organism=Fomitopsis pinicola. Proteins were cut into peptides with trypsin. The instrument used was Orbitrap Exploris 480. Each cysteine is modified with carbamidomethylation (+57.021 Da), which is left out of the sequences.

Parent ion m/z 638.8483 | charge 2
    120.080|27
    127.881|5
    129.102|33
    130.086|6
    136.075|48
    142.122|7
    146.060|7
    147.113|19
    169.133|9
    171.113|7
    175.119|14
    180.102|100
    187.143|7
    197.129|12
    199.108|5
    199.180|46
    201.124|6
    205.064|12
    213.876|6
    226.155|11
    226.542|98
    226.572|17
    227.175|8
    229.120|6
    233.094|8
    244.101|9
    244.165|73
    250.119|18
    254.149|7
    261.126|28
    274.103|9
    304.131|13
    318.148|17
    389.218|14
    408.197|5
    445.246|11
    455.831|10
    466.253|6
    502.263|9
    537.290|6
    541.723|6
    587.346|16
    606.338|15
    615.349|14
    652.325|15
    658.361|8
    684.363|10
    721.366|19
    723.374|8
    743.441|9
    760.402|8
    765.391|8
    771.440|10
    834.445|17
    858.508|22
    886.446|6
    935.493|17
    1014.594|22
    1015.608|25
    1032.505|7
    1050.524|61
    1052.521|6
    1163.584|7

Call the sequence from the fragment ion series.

With m/z 638.8483 and charge 2+, the precursor has a neutral mass of 1275.682 Da.

y fragments, read from the C-terminus, starting with one water and one proton (19.018):
y1 175.119: +156.101 = R
y? 606.338: +431.219 = an open gap
y? 721.366: +115.028 = D
y? 834.445: +113.079 = L/I
y? 935.493: +101.048 = T
y? 1050.524: +115.031 = D
Step from the last y ion to MH+: 226.17 = maybe L/I + L/I

So far the sequence reads [226.17 Da]DTLD[431.219 Da]R, with masses in place of the unread parts. L is written for L/I.

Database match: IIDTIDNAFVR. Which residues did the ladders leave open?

226.17 = II (calculated 226.168)
431.219 = NAFV (calculated 431.217)
Peptide mass: 1275.682 Da (calculated).

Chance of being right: 99%
Peak labels: y1 at 175.119 | y5 at 606.338 | y6 at 721.366 | y7 at 834.445 | y8 at 935.493 | y9 at 1050.524 | b2 at 227.175 | y9-18 at 1032.505 | a2 at 199.180 | Imm-F at 120.080